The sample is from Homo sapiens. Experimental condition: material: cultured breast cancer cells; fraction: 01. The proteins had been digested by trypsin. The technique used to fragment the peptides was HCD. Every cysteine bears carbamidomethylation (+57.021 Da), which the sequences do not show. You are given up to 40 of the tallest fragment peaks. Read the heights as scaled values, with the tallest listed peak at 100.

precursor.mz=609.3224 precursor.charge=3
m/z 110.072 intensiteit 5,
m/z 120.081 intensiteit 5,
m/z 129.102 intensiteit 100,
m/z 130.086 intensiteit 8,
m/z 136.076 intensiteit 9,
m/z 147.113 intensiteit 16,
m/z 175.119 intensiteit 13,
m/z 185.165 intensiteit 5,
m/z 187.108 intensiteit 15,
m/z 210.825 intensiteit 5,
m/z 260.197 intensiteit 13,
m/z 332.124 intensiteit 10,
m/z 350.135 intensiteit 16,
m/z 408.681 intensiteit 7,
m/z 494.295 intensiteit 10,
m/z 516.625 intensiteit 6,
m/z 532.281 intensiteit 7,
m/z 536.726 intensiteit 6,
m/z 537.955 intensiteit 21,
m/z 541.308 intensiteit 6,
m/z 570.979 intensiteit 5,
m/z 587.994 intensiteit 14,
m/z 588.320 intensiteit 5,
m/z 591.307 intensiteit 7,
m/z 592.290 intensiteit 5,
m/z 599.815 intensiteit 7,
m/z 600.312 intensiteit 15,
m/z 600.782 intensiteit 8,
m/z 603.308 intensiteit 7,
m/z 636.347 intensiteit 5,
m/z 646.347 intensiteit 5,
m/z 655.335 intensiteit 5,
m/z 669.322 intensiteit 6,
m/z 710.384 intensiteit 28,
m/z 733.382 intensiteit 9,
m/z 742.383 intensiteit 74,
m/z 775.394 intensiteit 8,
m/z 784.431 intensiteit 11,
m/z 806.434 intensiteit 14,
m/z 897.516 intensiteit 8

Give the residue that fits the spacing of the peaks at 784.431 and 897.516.
Here the gap is 113.085, a match for leucine or isoleucine (L/I) with its residue mass of 113.084.

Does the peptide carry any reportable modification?
Yes, this peptide carries oxidation on M7.

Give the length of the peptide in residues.
The peptide is 16 residues long.

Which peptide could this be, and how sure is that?
DVKPDNM(ox)LLDKSGHLK
Posterior probability: 99%
Other possibilities: nothing close

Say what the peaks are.
y1 (147.113), y2 (260.197), y5 (541.308), y7 (784.431), y8 (897.516), y11^2 (636.347), y13^2 (742.383), y14^2 (806.434), y14^3 (537.955), y15^3 (570.979), b6 (669.322), b7^2 (408.681), y1-H2O (129.102), y1-NH3 (130.086), y13-CH4SO^2 (710.384), y13-H2O^2 (733.382), a2 (187.108), imm. H (110.072)